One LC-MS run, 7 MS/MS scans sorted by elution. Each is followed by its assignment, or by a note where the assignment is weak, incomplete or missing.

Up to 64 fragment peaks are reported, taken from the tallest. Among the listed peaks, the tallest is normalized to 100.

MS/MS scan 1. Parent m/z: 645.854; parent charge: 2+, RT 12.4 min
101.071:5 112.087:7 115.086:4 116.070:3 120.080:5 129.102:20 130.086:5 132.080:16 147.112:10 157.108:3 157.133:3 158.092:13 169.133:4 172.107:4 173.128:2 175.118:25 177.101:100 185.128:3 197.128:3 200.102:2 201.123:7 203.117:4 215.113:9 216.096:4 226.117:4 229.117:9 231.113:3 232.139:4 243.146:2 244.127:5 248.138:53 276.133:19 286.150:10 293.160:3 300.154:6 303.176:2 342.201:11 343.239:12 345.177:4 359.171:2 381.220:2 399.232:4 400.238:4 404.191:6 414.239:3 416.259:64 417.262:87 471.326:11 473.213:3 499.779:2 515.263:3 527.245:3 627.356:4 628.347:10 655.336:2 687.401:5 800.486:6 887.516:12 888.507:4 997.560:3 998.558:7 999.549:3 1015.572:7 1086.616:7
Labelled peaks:
- y(1) +K, 147.112
- y(4) +KPV, 471.326
- y(6) +TD, 687.401
- y(7) +L, 800.486
- y(8) +S, 887.516
- y(9) +Q, 1015.572
- y(10) +A, 1086.616
- b(2) +[Carbamidomethyl]-FA, 276.133
- b(3) +Q, 404.191
- y(1)-H2O, 129.102
- y(1)-NH3, 130.086
- y(9)-H2O, 997.560
- y(9)-NH3^2, 499.779
- b(4)-H2O, 473.213
- a(1), 177.101
- a(2), 248.138
- int PV-CO, 169.133
- int AQ-CO, 172.107
- int SL-CO, 173.128
- int PV, 197.128
- int AQ, 200.102
- int SL, 201.123
- int QS, 216.096
- int DK, 244.127
- int TDK, 345.177
- Q immonium, 101.071
- F immonium, 120.080
Peptide: [Carbamidomethyl]-FAQSLTDKPVK 0.80

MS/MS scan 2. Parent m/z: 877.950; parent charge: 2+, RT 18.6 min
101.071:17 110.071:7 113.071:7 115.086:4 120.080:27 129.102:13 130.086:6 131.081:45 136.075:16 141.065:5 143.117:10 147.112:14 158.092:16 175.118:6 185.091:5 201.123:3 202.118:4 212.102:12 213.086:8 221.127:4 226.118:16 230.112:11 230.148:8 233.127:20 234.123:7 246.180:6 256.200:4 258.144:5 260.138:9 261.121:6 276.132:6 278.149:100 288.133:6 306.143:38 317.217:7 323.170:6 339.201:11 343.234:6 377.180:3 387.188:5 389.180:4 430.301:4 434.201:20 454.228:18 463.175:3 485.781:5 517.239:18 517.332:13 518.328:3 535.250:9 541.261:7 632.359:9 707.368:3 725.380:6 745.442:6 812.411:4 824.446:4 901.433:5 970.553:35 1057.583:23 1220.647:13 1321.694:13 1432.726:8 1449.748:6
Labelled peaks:
- y(1) +K, 147.112
- y(2) +V, 246.180
- y(3) +A, 317.217
- y(4) +L, 430.301
- y(5) +S, 517.332
- y(6) +D, 632.359
- y(7) +I, 745.442
- y(9) +PQ, 970.553
- y(9)^2, 485.781
- y(10) +S, 1057.583
- y(11) +Y, 1220.647
- y(12) +T, 1321.694
- y(13) +Q, 1449.748
- y(13)^2, 725.380
- b(2) +[Carbamidomethyl]-TF, 306.143
- b(3) +Q, 434.201
- b(4) +T, 535.250
- y(1)-H2O, 129.102
- y(1)-NH3, 130.086
- y(13)-NH3, 1432.726
- b(2)-H2O, 288.133
- b(4)-H2O, 517.239
- a(1), 131.081
- a(2), 278.149
- int SP, 185.091
- int SL, 201.123
- int QT-CO, 202.118
- int QT-H2O, 212.102
- int PQ, 226.118
- int QT, 230.112
- int FQ, 276.132
- int PQI, 339.201
- int FQT, 377.180
- int DSLA, 387.188
- int PQID, 454.228
- int PQIDS, 541.261
- Q immonium, 101.071
- F immonium, 120.080
- Y immonium, 136.075
Peptide: [Carbamidomethyl]-TFQTYSPQIDSLAVK 0.65

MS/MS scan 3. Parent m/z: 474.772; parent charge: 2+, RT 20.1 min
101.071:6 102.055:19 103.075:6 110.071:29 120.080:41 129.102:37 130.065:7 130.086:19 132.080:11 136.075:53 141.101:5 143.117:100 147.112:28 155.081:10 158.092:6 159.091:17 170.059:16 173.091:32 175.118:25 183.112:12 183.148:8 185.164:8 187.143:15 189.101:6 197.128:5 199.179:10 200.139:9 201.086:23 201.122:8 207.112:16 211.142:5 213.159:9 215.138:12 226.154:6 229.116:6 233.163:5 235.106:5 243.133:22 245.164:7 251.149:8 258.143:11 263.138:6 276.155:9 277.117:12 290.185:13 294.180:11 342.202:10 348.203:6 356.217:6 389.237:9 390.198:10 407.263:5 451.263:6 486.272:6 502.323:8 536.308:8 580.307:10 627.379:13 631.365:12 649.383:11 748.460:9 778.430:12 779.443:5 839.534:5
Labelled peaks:
- y(1) +K, 147.112
- y(2) +E, 276.155
- y(3) +L, 389.237
- y(4) +L, 502.323
- y(5) +E, 631.365
- y(6) +F, 778.430
- y(1)-H2O, 129.102
- y(1)-NH3, 130.086
- y(2)-H2O, 258.143
- a(1), 143.117
- a(2), 290.185
- int ELL, 356.217
- int FEL, 390.198
- E immonium, 102.055
- F immonium, 120.080
Peptide: [Carbamidomethyl]-LFELLEK 0.40; or [Carbamidomethyl]-IFEILEK 0.40
The sequence fits with Ile and with Leu.

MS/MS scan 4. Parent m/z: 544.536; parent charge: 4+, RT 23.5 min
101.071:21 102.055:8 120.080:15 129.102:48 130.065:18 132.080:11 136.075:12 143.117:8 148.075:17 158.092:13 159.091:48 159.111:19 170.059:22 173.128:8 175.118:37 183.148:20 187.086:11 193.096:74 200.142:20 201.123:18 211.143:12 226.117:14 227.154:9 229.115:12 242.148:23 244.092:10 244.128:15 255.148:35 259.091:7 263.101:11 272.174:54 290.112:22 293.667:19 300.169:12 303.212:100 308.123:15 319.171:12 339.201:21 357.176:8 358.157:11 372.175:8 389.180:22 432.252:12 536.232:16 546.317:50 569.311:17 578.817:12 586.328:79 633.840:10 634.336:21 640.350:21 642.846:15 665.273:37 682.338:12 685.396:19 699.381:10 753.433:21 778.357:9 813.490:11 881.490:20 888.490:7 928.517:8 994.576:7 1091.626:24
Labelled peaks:
- y(1) +R, 175.118
- y(2) +K, 303.212
- y(5) +PAD, 586.328
- y(5)^2, 293.667
- y(6) +V, 685.396
- y(7) +K, 813.490
- y(8) +D, 928.517
- y(10)^2 +DL, 578.817
- y(11)^2 +Q, 642.846
- y(12)^2 +I, 699.381
- b(2) +[Carbamidomethyl]-YS, 308.123
- b(4) +VE, 536.232
- b(5) +E, 665.273
- b(6) +L, 778.357
- y(1)-NH3, 158.092
- y(11)-H2O^2, 633.840
- y(11)-NH3^2, 634.336
- b(2)-H2O, 290.112
- b(3)-H2O, 389.180
- a(1), 193.096
- int VE-CO, 201.123
- int VE, 229.115
- int IQ, 242.148
- int QD, 244.092
- int DK, 244.128
- int EE, 259.091
- int IQD, 357.176
- int VEE, 358.157
- int EEL, 372.175
- Q immonium, 101.071
- E immonium, 102.055
- Y immonium, 136.075
Peptide: [Carbamidomethyl]-YSVEELIQDLDKVPADKR 0.75

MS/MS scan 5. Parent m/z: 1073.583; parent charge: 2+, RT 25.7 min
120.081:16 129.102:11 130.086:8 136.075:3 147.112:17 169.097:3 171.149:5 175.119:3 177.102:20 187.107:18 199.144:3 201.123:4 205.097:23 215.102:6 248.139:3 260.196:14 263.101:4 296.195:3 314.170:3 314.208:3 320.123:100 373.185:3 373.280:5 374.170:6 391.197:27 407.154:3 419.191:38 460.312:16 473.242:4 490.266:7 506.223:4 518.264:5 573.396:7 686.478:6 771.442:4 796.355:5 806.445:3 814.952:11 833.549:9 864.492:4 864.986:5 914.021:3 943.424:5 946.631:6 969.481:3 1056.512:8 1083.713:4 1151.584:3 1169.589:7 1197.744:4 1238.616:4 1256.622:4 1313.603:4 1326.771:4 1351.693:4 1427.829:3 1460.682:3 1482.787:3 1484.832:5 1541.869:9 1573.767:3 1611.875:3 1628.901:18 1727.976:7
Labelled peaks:
- y(1) +K, 147.112
- y(2) +I, 260.196
- y(3) +L, 373.280
- y(4) +S, 460.312
- y(5) +L, 573.396
- y(6) +L, 686.478
- y(7) +F, 833.549
- y(8) +L, 946.631
- y(10) +NH, 1197.744
- y(11) +Q[Deamidated], 1326.771
- y(12) +T, 1427.829
- y(13) +G, 1484.832
- y(14) +G, 1541.869
- y(14)^2, 771.442
- y(15) +S, 1628.901
- y(15)^2, 814.952
- y(16) +V, 1727.976
- y(16)^2, 864.492
- y(17)^2 +V, 914.021
- b(2) +GF, 205.097
- b(3) +D, 320.123
- b(4) +V, 419.191
- b(5) +V, 518.264
- b(13), 1313.603
- b(14) +F, 1460.682
- b(15) +L, 1573.767
- y(1)-H2O, 129.102
- y(1)-NH3, 130.086
- y(15)-NH3, 1611.875
- y(15)-NH3^2, 806.445
- a(2), 177.102
- a(4), 391.197
- a(5), 490.266
- int VS-H2O, 169.097
- int VV-CO, 171.149
- int VS, 187.107
- int VV, 199.144
- int LS, 201.123
- int DV, 215.102
- int FD, 263.101
- int LLS-H2O, 296.195
- int DVV, 314.170
- int LLS, 314.208
- F immonium, 120.081
- y(16)^2 iso1, 864.986
Peptide: GFDVVSGGTQ[Deamidated]NHLFLLSLIK 0.90; or GFDVVSGGTQN[Deamidated]HLFLLSLIK 0.05
The site of the modification is ambiguous.

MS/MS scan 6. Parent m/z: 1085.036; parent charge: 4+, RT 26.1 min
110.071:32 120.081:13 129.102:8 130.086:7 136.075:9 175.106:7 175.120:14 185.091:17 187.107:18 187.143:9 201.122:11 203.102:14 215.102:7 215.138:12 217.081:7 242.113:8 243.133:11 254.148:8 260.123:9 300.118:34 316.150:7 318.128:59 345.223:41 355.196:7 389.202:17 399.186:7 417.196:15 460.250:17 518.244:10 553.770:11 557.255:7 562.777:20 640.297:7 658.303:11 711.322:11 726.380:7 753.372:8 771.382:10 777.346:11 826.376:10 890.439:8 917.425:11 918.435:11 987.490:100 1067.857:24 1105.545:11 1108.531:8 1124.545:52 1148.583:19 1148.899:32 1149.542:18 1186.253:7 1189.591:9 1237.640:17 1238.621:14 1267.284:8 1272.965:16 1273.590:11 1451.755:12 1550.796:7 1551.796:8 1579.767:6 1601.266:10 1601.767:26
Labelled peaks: no ion series assigned
Peptide: unassigned

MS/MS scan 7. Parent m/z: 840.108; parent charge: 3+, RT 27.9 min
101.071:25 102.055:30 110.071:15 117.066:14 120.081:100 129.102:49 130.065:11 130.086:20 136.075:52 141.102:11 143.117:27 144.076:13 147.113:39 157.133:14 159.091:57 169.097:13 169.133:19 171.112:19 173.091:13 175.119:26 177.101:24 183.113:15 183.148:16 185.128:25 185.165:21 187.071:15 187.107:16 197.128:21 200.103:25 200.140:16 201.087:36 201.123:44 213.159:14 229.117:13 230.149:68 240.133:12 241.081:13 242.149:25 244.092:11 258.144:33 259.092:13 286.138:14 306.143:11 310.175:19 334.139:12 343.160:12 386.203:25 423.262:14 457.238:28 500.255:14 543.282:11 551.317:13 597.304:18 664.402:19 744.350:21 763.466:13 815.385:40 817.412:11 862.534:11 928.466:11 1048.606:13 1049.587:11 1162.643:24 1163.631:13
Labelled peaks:
- y(1) +K, 147.113
- y(2) +Y, 310.175
- y(3) +L, 423.262
- y(4) +Q, 551.317
- y(5) +L, 664.402
- y(6) +V, 763.466
- y(7) +V, 862.534
- y(9) +GE, 1048.606
- y(10) +N, 1162.643
- b(2) +[Carbamidomethyl]-SL, 258.144
- b(3) +Q, 386.203
- b(4) +A, 457.238
- b(7) +SAE, 744.350
- b(8) +A, 815.385
- b(9) +L, 928.466
- y(1)-H2O, 129.102
- y(1)-NH3, 130.086
- b(2)-H2O, 240.133
- b(6)-H2O, 597.304
- a(1), 117.066
- a(2), 230.149
- int GEV, 286.138
- int EVN, 343.160
- Q immonium, 101.071
- E immonium, 102.055
- Y immonium, 136.075
Peptide: [Carbamidomethyl]-SLQASAEALAEEVNGEVVLQLYK 0.70

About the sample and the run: Cleaved with trypsin. Fragmentation: HCD; instrument: Q Exactive HF.